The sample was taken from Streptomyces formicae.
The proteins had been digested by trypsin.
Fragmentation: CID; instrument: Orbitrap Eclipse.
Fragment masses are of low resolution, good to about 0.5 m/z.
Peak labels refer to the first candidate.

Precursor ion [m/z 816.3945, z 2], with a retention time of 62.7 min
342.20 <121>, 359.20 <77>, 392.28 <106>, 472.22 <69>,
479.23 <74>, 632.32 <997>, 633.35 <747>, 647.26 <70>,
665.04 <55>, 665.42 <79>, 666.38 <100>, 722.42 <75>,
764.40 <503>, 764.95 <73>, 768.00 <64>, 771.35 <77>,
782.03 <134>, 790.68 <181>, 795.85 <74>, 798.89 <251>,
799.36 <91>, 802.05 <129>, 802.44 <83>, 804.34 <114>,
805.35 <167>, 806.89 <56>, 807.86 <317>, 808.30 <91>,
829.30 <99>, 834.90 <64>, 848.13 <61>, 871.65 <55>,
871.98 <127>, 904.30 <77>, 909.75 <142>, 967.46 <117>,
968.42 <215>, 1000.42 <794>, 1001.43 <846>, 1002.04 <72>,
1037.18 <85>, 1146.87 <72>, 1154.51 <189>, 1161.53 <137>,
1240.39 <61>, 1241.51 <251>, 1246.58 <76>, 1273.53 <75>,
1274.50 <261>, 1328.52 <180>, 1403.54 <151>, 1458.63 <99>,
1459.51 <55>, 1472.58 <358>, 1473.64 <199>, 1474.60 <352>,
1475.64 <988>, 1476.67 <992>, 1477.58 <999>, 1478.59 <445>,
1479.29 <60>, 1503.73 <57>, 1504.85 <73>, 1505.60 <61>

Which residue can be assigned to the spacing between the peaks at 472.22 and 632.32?
The difference is 160.10, which corresponds to cysteine (C) with carbamidomethylation, residue mass 160.03.

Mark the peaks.
632.32 y5+, 1000.42 b6+, 807.86 parent-H2O++, 342.20 y3-NH3+, 967.46 y8+, 804.34 y7+, 392.28 b1+, 665.42 b3+, 359.20 y3+, 1273.53 b8+, 479.23 b2+, 647.26 b3-H2O+, 472.22 y4+, 1240.39 y10+

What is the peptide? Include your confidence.
#1 [TMTpro]-SSWYGDC[Carbamidomethyl]LPSR, probability 99%

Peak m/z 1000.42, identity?
m/z 1000.42 represents b6+, namely the first 6 residues (SSWYGD), charge 1+.

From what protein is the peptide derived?
S-(Hydroxymethyl)mycothiol dehydrogenase (J4032_24175, A0ABY3WWK8), residues 304 to 314 (shared; other genes: 1).